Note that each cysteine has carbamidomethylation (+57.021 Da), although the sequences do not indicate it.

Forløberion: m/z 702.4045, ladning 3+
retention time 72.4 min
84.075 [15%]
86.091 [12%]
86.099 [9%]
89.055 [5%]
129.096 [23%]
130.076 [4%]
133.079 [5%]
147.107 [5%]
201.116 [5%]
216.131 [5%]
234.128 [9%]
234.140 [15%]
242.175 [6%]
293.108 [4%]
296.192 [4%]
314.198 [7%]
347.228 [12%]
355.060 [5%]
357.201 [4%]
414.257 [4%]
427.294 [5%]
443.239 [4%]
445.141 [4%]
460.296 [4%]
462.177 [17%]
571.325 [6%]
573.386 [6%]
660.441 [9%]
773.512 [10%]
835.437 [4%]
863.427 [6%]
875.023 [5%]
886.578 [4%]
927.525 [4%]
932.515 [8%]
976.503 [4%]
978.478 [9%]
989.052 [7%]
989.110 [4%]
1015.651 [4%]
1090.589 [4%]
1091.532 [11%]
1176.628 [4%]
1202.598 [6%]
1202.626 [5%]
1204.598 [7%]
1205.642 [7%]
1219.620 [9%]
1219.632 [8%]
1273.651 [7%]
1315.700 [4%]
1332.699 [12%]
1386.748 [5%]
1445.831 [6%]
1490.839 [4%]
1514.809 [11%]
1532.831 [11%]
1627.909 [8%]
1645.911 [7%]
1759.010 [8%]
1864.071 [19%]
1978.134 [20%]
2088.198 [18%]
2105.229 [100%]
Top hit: KLDLTRAEYEILSLLISK
Reliability: confident, 99%
Backbone bonds with an ion: 11 of 17
From protein: Transcriptional regulatory protein ArsR (arsR, O24973)
Taxon: Helicobacter pylori
Residues whose order the peaks leave open: L4-E8, I16-K18
Fragment ions:
347.23 → y3+
573.39 → y5+
660.44 → y6+
773.51 → y7+
1015.65 → y9+
875.02 → y15++
1864.07 → y16+
932.52 → y16++
989.05 → y17++
927.53 → b8+
1090.59 → b9+
1219.63 → b10+
1332.70 → b11+
1532.83 → b13+
1645.91 → b14+
1759.01 → b15+
216.13 → y2-H2O+
1202.60 → b10-NH3+
1315.70 → b11-NH3+
1514.81 → b13-H2O+
1627.91 → b14-H2O+
2105.23 → prec+
427.29 → int(ILSL)
86.10 → Imm-L/I

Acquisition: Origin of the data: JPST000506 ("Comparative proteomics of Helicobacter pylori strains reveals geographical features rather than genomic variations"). Proteins were digested with trypsin.